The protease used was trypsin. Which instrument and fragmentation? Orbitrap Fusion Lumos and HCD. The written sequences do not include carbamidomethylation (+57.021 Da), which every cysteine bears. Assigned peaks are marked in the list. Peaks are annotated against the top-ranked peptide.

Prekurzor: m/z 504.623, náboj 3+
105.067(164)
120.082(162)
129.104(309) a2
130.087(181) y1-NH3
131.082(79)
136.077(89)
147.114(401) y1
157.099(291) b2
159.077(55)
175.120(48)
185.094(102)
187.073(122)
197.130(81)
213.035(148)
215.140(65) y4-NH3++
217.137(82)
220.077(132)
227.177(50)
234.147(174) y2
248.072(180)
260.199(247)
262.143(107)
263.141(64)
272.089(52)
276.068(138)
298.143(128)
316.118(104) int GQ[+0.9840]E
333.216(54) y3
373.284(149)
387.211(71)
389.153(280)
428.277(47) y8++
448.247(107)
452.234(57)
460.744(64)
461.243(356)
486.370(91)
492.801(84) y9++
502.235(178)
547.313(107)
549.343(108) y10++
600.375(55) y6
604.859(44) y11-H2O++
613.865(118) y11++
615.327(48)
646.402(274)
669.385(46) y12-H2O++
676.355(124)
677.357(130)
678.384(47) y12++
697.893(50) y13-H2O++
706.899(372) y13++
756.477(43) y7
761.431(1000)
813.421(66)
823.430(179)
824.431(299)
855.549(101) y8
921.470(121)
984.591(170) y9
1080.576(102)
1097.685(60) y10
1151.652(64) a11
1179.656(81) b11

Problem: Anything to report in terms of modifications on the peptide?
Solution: Yes, specifically deamidation on Q3.

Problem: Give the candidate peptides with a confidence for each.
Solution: VGQ[+0.9840]EIEVRPGIVSK (confidence 0.99)

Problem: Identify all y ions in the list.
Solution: y1, y2, y3, y6, y7, y8, y9, y10, y11, y12 and y13.

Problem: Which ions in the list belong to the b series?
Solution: b2 and b11.